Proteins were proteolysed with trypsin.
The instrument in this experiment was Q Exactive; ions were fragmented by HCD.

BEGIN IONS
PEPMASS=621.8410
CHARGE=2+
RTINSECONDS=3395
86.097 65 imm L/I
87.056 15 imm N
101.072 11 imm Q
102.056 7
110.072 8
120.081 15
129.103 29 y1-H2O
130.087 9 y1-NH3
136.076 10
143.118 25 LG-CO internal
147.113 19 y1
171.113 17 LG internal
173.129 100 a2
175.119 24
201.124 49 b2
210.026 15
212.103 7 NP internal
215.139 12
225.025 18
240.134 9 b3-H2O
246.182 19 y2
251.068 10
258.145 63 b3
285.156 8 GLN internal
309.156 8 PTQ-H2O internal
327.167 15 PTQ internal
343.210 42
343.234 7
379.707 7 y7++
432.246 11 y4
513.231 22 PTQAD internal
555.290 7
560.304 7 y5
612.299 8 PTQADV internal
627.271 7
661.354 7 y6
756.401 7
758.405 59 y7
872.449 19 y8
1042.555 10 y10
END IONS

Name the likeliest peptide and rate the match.
SLGLNPTQADVK (confidence 0.99)

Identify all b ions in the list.
b2 and b3.

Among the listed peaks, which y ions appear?
y1, y2, y4, y5, y6, y7, y8 and y10.